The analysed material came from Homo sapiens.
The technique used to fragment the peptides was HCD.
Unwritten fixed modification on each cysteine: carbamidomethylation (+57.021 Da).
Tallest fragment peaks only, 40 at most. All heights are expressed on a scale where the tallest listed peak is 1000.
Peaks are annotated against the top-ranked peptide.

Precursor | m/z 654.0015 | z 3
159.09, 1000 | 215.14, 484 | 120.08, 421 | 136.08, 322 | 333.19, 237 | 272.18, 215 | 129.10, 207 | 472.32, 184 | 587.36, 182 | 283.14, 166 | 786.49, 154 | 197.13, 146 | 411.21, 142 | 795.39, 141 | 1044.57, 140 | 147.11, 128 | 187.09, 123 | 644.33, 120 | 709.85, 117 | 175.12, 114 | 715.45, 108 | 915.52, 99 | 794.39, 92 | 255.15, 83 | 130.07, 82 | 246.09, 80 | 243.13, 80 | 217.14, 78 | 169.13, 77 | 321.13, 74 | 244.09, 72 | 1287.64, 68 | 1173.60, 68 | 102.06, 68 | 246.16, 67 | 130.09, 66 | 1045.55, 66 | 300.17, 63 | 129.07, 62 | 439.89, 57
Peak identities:
y1: 175.12
y2: 246.16
y4: 472.32
y5: 587.36
y6: 715.45
y7: 786.49
y8: 915.52
y9: 1044.57
y10: 1173.60
y11: 1287.64
y11^2+: 644.33
y12^2+: 709.85
b2: 243.13
b3-H2O: 411.21
a1: 102.06
a2: 215.14
internal-NE: 244.09
internal-MN: 246.09
internal-IW-CO: 272.18
internal-IW: 300.17
imm W: 159.09
Proposed sequence: EIWLMNEEEAKDLIAR
ID confidence: near certain
Lower-ranked matches: nothing close
PTMs: none | Chemical formula: C86H138N22O28S | Calculated mass: 1958.9772 Da | Precursor error: +2.8 ppm | Explained intensity: 58% | Species: Homo sapiens | Observed mass: 1958.983 Da | Order taken from the database: E1-I2, W3-L4